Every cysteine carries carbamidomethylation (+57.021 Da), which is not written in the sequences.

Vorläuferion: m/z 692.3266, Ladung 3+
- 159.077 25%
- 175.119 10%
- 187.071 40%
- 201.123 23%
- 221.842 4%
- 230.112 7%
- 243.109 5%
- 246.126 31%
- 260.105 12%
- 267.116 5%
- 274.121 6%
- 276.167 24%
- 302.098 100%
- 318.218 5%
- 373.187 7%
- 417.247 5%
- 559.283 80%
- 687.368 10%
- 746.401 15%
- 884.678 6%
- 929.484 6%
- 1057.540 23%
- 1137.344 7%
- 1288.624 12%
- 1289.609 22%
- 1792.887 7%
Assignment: DADIVCICAGANQKPGETR (prob. 0.99)
Modified residues: only the fixed ones | Formula: C83H139N27O31S2 | Calculated monoisotopic mass: 2073.9572 Da | Precursor mass error: +0.4 ppm | Intensity explained: 73% | Backbone bonds with an ion: 7 of 18 | Precursor neutral mass: 2073.958 Da
Ion assignments: a2+ at 159.077 | y1+ at 175.119 | b2+ at 187.071 | int(NQ) at 243.109 | int(CI-CO) at 246.126 | int(VC) at 260.105 | int(CI) at 274.121 | y2+ at 276.167 | b3+ at 302.098 | y5+ at 559.283 | y8+ at 929.484 | y10+ at 1057.540

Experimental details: Recorded for this sample: organism: Bacillus sp. The protease here was trypsin.